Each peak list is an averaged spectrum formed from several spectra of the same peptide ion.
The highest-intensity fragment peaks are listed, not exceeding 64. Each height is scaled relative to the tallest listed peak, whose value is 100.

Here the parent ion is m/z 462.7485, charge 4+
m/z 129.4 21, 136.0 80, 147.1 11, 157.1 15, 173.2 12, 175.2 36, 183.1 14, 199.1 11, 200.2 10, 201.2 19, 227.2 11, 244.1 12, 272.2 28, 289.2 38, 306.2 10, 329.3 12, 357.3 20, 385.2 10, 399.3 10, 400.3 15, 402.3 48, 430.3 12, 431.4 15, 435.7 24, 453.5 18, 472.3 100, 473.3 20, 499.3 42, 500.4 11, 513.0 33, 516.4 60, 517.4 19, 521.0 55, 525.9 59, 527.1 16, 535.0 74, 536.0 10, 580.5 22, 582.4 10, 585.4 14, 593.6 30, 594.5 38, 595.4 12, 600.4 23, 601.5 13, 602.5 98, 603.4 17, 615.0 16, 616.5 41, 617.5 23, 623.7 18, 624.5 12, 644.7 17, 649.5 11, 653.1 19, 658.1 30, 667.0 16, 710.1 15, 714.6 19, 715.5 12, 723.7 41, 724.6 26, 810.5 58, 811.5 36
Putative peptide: RSLDIERPTYTNLNR (almost certain)
PTMs: none; Bonds covered: 11 of 14; Order not fixed by the main ion series: R1-S2, E6-R7, P8-T9
Identified fragments: 136.0 [imm(Y)] | 157.1 [y1-H2O] | 175.2 [y1] | 227.2 [b2-NH3] | 244.1 [b2] | 272.2 [y2-NH3] | 289.2 [y2] | 329.3 [a3] | 357.3 [b3] | 402.3 [y3] | 435.7 [b7++] | 472.3 [b4] | 473.3 [b4 13C] | 516.4 [y4] | 517.4 [y4 13C] | 521.0 [b13+++] | 535.0 [b9++] | 585.4 [b5] | 600.4 [y5-NH3] | 616.5 [b10++] | 658.1 [b11-H2O++] | 667.0 [b11++]

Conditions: Sampled organism(s): Zea mays. Fragmentation mode: HCD. Fragment tolerance: 0.5 m/z.